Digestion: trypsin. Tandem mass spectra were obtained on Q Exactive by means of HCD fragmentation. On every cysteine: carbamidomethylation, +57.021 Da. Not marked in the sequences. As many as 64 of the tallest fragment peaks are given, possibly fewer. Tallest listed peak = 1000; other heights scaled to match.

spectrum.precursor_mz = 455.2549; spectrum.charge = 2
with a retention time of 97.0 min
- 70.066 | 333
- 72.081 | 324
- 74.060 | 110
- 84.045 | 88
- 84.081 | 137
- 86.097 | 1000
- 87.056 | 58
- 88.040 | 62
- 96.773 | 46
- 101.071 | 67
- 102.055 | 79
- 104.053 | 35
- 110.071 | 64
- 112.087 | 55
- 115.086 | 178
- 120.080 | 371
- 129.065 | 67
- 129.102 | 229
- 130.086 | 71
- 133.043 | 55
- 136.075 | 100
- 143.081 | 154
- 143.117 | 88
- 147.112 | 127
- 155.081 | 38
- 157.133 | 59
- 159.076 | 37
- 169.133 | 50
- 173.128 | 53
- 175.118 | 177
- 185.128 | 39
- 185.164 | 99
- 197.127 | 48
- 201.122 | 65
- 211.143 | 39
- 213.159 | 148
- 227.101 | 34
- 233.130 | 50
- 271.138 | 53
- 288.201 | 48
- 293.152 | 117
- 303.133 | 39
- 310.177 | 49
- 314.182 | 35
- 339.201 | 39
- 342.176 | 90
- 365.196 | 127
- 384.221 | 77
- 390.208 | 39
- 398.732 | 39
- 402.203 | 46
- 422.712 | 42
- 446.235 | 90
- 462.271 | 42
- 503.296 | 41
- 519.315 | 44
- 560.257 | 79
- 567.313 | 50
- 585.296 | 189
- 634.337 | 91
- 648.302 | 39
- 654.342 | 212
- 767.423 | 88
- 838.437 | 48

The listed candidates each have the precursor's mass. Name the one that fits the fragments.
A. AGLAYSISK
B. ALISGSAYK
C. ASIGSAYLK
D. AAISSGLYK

AAISSGLYK (D). Ion types: b and y; matched: 2 for A, 3 for B, 2 for C and 7 for D.

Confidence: 99%
What each peak is:
  147.112 y(1)
  310.177 y(2)
  567.313 y(5)
  654.342 y(6)
  767.423 y(7)
  384.221 y(7)++
  143.081 b(2)
  129.102 y(1)-H2O
  130.086 y(1)-NH3
  293.152 y(2)-NH3
  462.271 y(4)-H2O
  115.086 a(2)
  84.081 imm K-NH3
  86.097 imm L/I
  136.075 imm Y